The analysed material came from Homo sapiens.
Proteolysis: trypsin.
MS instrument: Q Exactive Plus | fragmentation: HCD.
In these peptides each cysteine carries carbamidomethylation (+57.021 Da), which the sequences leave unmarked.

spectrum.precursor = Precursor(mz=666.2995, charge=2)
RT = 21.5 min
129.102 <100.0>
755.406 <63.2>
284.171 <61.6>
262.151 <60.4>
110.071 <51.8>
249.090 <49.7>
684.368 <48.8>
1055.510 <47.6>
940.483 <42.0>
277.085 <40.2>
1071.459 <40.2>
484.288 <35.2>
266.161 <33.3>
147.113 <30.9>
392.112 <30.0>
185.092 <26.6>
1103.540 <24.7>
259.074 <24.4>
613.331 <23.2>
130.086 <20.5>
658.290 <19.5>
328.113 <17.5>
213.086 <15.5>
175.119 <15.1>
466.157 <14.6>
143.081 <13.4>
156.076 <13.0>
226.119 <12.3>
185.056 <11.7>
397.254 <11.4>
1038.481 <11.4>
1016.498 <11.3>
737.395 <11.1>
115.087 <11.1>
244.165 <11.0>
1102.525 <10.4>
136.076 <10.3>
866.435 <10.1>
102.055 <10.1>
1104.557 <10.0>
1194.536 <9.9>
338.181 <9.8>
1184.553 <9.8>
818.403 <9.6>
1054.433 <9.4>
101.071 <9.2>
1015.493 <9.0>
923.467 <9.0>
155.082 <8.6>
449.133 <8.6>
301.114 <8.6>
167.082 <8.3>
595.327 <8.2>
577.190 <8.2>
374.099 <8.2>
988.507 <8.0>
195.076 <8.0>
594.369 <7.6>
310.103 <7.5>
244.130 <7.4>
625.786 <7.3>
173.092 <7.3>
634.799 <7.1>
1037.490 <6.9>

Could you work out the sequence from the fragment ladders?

The precursor's neutral mass is 1330.584 Da, given m/z 666.2995 and charge 2+.

y ladder (C-terminus first), start = water + proton (19.018):
y1 147.113: +128.095 = K
y2 284.171: +137.058 = H
y3 397.254: +113.083 = L/I
y4 484.288: +87.034 = S
y5 613.331: +129.043 = E
y6 684.368: +71.037 = A
y7 755.406: +71.038 = A
y9 940.483: +185.077 = a gap (could be A + N, or G + Q, in either order)
y10 1055.510: +115.027 = D
y11 1184.553: +129.043 = E
MH+ - last y ion: 147.04 = M(+15.99)

The b-ion series, read from the N-terminus, with a start of 1.007 (one proton):
b2 277.085: +276.078 = a gap (could be E + M(+15.99), in either order)
b3 392.112: +115.027 = D
b4 449.133: +57.021 = G
b5 577.190: +128.057 = Q

Record: peptide M[Oxidation]EDGQAAESLHK, matched; mass 1330.582 Da, calculated. The masses do not tell L from I, so that choice is not read from the ladders.

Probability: 99%
Peak identities: {"imm Q": 101.071, "imm E": 102.055, "imm H": 110.071, "internal AA-CO": 115.087, "y1-H2O": 129.102, "y1-NH3": 130.086, "internal AA": 143.081, "y1": 147.113, "b2-CH4SO": 213.086, "a2": 249.090, "b2-H2O": 259.074, "y2-H2O": 266.161, "b2": 277.085, "y2": 284.171, "internal DGQ": 301.114, "b3-CH4SO": 328.113, "internal SLH": 338.181, "b3-H2O": 374.099, "b3": 392.112, "y3": 397.254, "b4": 449.133, "y4": 484.288, "b5": 577.190, "y5": 613.331, "y6": 684.368, "y7-H2O": 737.395, "y7": 755.406, "y8-NH3": 866.435, "y9": 940.483, "y10-NH3": 1038.481, "y10": 1055.510, "y11": 1184.553}